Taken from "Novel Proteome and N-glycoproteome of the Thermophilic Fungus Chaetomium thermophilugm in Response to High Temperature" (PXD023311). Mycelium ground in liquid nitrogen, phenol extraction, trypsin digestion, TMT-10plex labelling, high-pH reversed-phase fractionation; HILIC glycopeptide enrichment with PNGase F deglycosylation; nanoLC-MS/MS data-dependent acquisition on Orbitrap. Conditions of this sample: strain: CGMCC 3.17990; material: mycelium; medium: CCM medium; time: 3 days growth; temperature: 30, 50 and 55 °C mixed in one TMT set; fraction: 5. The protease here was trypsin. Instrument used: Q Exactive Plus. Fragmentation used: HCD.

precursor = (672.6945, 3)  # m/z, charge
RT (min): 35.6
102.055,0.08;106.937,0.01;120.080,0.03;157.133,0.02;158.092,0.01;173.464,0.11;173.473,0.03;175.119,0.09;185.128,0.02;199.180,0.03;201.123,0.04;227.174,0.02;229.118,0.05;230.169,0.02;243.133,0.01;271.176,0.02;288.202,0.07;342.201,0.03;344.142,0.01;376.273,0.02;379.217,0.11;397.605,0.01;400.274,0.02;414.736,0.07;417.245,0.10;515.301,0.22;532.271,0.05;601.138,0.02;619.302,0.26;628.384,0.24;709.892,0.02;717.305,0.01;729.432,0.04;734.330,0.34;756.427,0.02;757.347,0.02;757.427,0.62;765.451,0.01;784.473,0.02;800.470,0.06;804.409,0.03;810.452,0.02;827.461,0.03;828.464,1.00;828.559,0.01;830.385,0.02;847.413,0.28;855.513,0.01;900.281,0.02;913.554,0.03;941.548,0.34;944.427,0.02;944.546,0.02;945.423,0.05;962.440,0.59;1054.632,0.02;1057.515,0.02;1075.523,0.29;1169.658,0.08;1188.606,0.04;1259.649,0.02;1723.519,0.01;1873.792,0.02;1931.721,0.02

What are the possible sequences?
1. (+229.16)-GIDLEALLDLDSDELR: very strong

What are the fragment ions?
102.055 -> immonium E, 157.133 -> internal AL-CO, 158.092 -> y1-NH3, 175.119 -> y1, 185.128 -> internal AL, 199.180 -> internal LL-CO, 201.123 -> internal ID-CO, 227.174 -> internal LL, 229.118 -> internal ID, 230.169 -> cleaved tag, 243.133 -> internal LE, 271.176 -> y2-NH3, 288.202 -> y2, 342.201 -> internal IDL, 344.142 -> internal DLD, 400.274 -> b2, 417.245 -> y3, 515.301 -> b3, 532.271 -> y4, 619.302 -> y5, 628.384 -> b4, 717.305 -> y6-NH3, 729.432 -> a5, 734.330 -> y6, 757.427 -> b5, 800.470 -> a6, 810.452 -> b6-H2O, 828.464 -> b6, 830.385 -> y7-NH3, 847.413 -> y7, 913.554 -> a7, 941.548 -> b7, 944.427 -> y8-H2O, 962.440 -> y8, 1054.632 -> b8, 1057.515 -> y9-H2O, 1075.523 -> y9, 1169.658 -> b9, 1188.606 -> y10, 1259.649 -> y11

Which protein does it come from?
40S ribosomal protein s15-like protein (CTHT_0009120, G0S084, Chaetomium thermophilum), residues 27 to 42.

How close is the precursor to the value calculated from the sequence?
Theoretical m/z 672.6948; mass error -0.4 ppm.

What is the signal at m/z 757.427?
It is b5 at m/z 757.427: the first 5 residues (GIDLE), charge 1+.

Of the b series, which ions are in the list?
b2, b3, b4, b5, b6, b7, b8 and b9.